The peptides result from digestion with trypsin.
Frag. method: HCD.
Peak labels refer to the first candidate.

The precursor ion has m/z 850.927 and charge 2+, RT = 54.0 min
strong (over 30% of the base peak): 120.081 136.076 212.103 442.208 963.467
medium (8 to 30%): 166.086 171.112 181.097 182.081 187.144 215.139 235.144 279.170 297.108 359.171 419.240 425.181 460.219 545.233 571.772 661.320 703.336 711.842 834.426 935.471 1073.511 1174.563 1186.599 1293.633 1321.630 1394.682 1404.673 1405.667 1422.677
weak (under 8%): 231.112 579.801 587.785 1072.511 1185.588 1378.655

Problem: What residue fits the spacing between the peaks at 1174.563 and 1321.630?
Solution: The gap equals 147.067 and corresponds to phenylalanine (F), which has a residue mass of 147.068.

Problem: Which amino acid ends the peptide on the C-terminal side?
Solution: Phenylalanine, F.

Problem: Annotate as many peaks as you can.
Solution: 166.086 [y1], 279.170 [y2], 419.240 [b3], 834.426 [b8], 963.467 [b9], 1174.563 [b11], 587.785 [b11^2+], 1321.630 [b12], 661.320 [b12^2+], 1422.677 [b13], 711.842 [b13^2+], 1404.673 [b13-18], 703.336 [b13-17^2+], 235.144 [a2], 935.471 [a9], 1293.633 [a12], 1394.682 [a13], 187.144 [internal-TL-28], 212.103 [internal-PN], 215.139 [internal-TL], 359.171 [internal-PNF], 460.219 [internal-PNFT], 545.233 [internal-PGGGFE], 120.081 [Imm-F], 136.076 [Imm-Y], 1405.667 [b13-18 isotope]

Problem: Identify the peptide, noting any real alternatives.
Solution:
  YVRPGGGFEPNFTLF (prob. 0.99)

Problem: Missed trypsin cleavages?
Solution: It has none.

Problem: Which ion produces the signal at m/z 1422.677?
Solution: The annotation at m/z 1422.677 is b13, which stands for the first 13 residues (YVRPGGGFEPNFT), charge 1+.

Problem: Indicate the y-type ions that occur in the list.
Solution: y1 and y2.